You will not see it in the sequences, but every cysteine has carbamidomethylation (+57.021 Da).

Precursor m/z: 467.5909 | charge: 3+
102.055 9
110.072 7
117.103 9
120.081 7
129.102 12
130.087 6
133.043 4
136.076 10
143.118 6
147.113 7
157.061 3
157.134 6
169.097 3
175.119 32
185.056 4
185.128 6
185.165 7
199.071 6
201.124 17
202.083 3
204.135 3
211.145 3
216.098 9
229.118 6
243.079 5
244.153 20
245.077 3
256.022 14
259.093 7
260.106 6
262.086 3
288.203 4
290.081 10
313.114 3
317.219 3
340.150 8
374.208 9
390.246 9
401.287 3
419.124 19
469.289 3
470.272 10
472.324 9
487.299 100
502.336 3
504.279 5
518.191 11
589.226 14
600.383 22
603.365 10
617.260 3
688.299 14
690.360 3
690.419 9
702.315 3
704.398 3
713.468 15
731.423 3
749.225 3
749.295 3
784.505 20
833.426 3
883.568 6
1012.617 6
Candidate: VCEEVAIIPSKR 99%
Elemental formula: C60H105N17O19S; Monoisotopic mass: 1399.7493 Da; Precursor mass error: +1.1 ppm; Explained intensity: 62%; Backbone bonds with an ion: 9 of 11; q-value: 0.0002; Organism: Macrostomum lignano; Neutral mass: 1399.751 Da; Stretches of unproven order: V1-C2, S10-K11
Annotated peaks:
* 102.055 = immonium E
* 133.043 = immonium C(cam)
* 157.134 = internal AI-CO
* 175.119 = y1
* 185.128 = internal AI
* 201.124 = internal EV-CO
* 211.145 = internal IP
* 229.118 = internal EV
* 244.153 = y4²⁺
* 259.093 = internal EE
* 260.106 = b2
* 262.086 = internal CE-CO
* 290.081 = internal CE
* 390.246 = y3
* 419.124 = internal CEE
* 469.289 = y4-H2O
* 470.272 = y4-NH3
* 487.299 = y4
* 518.191 = b4
* 600.383 = y5
* 617.260 = b5
* 688.299 = b6
* 713.468 = y6
* 784.505 = y7
* 883.568 = y8
* 1012.617 = y9

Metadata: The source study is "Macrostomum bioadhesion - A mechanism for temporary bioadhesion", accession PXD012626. Sampled organism(s): Macrostomum lignano. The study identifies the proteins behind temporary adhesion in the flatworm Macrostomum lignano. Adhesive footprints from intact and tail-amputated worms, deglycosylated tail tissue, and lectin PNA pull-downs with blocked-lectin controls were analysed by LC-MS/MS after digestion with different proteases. Sample conditions: strain: DV1; material: tail tissue; extract: deglycosylated. Enzymatic digestion was performed using trypsin. Instrument used: Q Exactive. Fragmentation used: HCD.